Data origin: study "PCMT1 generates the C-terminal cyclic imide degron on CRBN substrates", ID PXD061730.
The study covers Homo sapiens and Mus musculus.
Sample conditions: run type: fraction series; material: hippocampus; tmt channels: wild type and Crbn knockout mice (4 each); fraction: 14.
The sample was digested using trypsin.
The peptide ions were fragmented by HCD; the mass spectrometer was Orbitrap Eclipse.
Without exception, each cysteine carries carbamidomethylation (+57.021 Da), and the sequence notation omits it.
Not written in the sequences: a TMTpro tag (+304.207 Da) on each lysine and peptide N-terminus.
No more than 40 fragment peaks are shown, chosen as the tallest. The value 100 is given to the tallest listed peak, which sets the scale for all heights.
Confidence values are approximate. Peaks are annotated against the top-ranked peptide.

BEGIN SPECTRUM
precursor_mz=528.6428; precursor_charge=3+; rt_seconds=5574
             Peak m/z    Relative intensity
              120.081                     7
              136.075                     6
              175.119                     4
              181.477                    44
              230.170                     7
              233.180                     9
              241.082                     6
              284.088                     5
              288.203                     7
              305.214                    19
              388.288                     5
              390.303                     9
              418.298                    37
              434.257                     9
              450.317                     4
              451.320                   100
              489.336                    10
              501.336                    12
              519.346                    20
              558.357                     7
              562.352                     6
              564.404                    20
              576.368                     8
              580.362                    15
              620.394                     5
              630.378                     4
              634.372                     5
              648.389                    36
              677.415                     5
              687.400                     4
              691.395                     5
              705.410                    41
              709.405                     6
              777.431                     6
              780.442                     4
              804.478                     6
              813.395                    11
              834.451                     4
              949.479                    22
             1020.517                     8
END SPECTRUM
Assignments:
* 305.214 = tag ion
* 390.303 = a1
* 418.298 = b1
* 451.320 = y1
* 501.336 = b2-H2O
* 519.346 = b2
* 564.404 = y2
* 620.394 = a3
* 630.378 = b3-H2O
* 648.389 = b3
* 777.431 = b4
* 834.451 = b5
* 949.479 = b6
* 1020.517 = b7
Sequence: LTEEGDALK
Confidence: near certain
Alternative assignments: none
PTMs: only the fixed ones
Formula: C57[13C]14H120N12[15N]4O23
Error: +0.1 ppm
Matched intensity: 55%
Bond coverage: 8 of 8
From protein: A-kinase anchor protein 12 (Akap12, Q9WTQ5)
Residues: 1653-1661